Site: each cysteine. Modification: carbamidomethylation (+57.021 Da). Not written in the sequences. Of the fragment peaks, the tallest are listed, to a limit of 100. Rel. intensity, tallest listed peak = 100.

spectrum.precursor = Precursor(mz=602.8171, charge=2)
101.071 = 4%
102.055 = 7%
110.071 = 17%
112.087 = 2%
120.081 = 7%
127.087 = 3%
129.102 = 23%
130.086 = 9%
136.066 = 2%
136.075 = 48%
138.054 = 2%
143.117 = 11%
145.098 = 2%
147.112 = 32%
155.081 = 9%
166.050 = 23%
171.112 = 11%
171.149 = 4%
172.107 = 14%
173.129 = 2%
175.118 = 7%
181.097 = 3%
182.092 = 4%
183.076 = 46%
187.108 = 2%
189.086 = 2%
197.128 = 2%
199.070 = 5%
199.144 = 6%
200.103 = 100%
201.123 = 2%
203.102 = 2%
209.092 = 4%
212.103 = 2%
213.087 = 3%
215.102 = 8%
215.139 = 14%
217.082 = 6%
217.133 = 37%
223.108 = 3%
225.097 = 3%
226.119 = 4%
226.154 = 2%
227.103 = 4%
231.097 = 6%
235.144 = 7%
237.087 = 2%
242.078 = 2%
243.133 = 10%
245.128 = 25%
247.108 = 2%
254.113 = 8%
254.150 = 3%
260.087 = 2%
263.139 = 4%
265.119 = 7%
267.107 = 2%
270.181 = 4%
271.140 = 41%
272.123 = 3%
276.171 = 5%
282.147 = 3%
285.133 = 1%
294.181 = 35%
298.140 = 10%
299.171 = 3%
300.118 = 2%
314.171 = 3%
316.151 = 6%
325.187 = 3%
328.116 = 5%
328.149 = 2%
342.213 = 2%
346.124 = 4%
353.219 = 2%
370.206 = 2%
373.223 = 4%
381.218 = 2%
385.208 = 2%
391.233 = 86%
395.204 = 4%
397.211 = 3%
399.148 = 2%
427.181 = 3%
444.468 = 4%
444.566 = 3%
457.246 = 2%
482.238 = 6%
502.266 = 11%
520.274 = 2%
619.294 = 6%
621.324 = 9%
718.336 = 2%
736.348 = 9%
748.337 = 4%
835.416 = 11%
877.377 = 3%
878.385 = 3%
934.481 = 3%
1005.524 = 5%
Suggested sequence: AQAVVDTEPFK (confidence 0.99)
PTMs: none; Molecular formula: C54H85N13O18; Monoisotopic mass: 1203.6136 Da; Error: +5.1 ppm; Share of listed intensity explained: 72%; Backbone bonds with an ion: 9 of 10; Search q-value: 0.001; Protein: Voltage-dependent anion channel protein 2 (CLF_102045, H2KPI5); Location: 153-163; Measured neutral mass: 1203.620 Da; Specificity: one end was not made by the enzyme
Matched peaks: [(147.112, "y1"), (294.181, "y2"), (391.233, "y3"), (520.274, "y4"), (621.324, "y5"), (736.348, "y6"), (835.416, "y7"), (934.481, "y8"), (1005.524, "y9"), (200.103, "b2"), (271.140, "b3"), (370.206, "b4"), (129.102, "y1-H2O"), (130.086, "y1-NH3"), (276.171, "y2-H2O"), (373.223, "y3-H2O"), (502.266, "y4-H2O"), (718.336, "y6-H2O"), (182.092, "b2-H2O"), (183.076, "b2-NH3"), (254.113, "b3-NH3"), (172.107, "a2"), (342.213, "a4"), (143.117, "internal AV-CO"), (171.112, "internal AV"), (171.149, "internal VV-CO"), (187.108, "internal VD-CO"), (189.086, "internal DT-CO"), (199.070, "internal DT-H2O"), (199.144, "internal VV"), (203.102, "internal TE-CO"), (209.092, "internal EP-H2O"), (213.087, "internal TE-H2O"), (215.102, "internal VD"), (217.082, "internal DT"), (217.133, "internal PF-CO"), (227.103, "internal EP"), (231.097, "internal TE"), (245.128, "internal PF"), (270.181, "internal AVV"), (298.140, "internal VDT-H2O"), (299.171, "internal QAV"), (314.171, "internal VVD"), (316.151, "internal VDT"), (328.116, "internal DTE-H2O"), (328.149, "internal TEP"), (346.124, "internal DTE"), (385.208, "internal AVVD"), (101.071, "Imm-Q"), (102.055, "Imm-E"), (120.081, "Imm-F")]

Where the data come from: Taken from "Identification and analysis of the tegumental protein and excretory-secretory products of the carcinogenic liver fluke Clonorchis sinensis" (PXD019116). The study covers Rattus norvegicus and Clonorchis sinensis. Sample conditions: time: adult stage. The protein sample was treated with trypsin for digestion. For these measurements the instrument was LTQ Orbitrap Elite.